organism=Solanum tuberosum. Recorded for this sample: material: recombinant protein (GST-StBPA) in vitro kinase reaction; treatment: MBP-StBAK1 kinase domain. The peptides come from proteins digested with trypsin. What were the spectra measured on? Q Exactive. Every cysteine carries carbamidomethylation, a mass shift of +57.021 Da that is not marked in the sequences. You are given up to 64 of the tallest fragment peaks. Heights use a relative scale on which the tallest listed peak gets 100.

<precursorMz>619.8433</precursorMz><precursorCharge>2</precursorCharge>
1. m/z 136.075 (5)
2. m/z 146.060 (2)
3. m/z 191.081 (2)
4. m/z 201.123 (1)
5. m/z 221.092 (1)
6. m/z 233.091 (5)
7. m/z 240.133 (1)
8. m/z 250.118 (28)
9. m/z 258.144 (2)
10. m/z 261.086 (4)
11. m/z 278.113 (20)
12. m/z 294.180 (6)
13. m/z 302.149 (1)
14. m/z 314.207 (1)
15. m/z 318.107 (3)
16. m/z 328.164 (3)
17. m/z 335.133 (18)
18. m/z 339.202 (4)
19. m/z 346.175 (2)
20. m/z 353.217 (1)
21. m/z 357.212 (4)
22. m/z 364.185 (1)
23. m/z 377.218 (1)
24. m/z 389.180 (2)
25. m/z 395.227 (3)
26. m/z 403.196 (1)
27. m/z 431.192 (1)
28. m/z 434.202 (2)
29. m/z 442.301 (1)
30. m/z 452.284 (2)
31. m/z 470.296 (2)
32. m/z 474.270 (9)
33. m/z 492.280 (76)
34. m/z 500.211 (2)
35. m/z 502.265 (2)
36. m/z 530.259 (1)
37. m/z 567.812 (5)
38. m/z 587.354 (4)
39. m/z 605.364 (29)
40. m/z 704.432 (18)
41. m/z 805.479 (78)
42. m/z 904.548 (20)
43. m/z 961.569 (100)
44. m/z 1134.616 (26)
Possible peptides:
1. NYGVTVLPTFK | 0.99
Modified residues: none
Calculated mass: 1237.6707 Da
Error: +1.1 ppm
Explained intensity: 88%
Cleavages seen: 8 of 10
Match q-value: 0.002
Protein: Maltose/maltodextrin-binding periplasmic protein (malE, P0AEX9)
Cleavage: one end was not made by the enzyme
Stretches of unproven order: N1-Y2, F10-K11
Fragment annotation: 294.180 [y2+] | 395.227 [y3+] | 492.280 [y4+] | 605.364 [y5+] | 704.432 [y6+] | 805.479 [y7+] | 904.548 [y8+] | 961.569 [y9+] | 278.113 [b2+] | 335.133 [b3+] | 434.202 [b4+] | 377.218 [y3-H2O+] | 474.270 [y4-H2O+] | 587.354 [y5-H2O+] | 261.086 [b2-NH3+] | 318.107 [b3-NH3+] | 250.118 [a2+] | 201.123 [internal-VT] | 221.092 [internal-YG] | 240.133 [internal-GVT-H2O] | 258.144 [internal-GVT] | 314.207 [internal-TVL] | 328.164 [internal-PTF-H2O] | 346.175 [internal-PTF] | 357.212 [internal-GVTV] | 136.075 [immonium Y]